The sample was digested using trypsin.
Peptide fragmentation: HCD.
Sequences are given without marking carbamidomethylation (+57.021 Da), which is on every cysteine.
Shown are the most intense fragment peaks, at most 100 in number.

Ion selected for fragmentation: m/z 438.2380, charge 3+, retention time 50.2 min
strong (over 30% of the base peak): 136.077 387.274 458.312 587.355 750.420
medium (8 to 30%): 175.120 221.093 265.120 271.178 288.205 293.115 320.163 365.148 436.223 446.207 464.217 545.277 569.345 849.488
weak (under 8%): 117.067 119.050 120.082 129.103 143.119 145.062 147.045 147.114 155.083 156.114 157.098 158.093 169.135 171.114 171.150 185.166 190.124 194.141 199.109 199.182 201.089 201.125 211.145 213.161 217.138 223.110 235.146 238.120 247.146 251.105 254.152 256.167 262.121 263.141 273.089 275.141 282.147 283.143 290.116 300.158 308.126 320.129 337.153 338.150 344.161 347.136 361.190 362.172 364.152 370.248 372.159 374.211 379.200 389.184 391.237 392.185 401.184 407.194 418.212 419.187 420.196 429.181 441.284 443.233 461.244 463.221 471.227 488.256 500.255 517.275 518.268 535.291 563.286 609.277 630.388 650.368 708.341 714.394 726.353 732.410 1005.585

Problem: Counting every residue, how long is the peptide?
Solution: Residue count: 12.

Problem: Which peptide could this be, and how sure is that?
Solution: GSYGVVYEAVIR
Conf.: 0.99
Lower-ranked matches: none in contention

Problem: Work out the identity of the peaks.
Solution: 175.120 is y1, 288.205 is y2, 387.274 is y3, 194.141 is y3++, 458.312 is y4, 587.355 is y5, 750.420 is y6, 849.488 is y7, 1005.585 is y9, 145.062 is b2, 308.126 is b3, 365.148 is b4, 464.217 is b5, 563.286 is b6, 726.353 is b7, 158.093 is y1-NH3, 271.178 is y2-NH3, 370.248 is y3-NH3, 441.284 is y4-NH3, 569.345 is y5-H2O, 732.410 is y6-H2O, 290.116 is b3-H2O, 347.136 is b4-H2O, 446.207 is b5-H2O, 545.277 is b6-H2O, 708.341 is b7-H2O, 117.067 is a2, 337.153 is a4, 436.223 is a5, 535.291 is a6, 129.103 is GV-CO internal, 143.119 is AV-CO internal, 157.098 is GV internal, 171.114 is AV internal, 185.166 is VI-CO internal, 201.089 is EA internal, 213.161 is VI internal, 221.093 is YG internal, 223.110 is SY-CO internal, 235.146 is VY-CO internal, 251.105 is SY internal, 256.167 is GVV internal, 263.141 is VY internal, 265.120 is YE-CO internal, 282.147 is EAV-H2O internal, 293.115 is YE internal, 300.158 is EAV internal, 320.163 is YGV internal, 364.152 is YEA internal, 392.185 is VYE internal, 407.194 is SYGV internal, 463.221 is VYEA internal, 136.077 is imm Y

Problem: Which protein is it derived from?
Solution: Serine/threonine-protein kinase PDIK1L (PDIK1L, Q8N165), residues 17 to 28.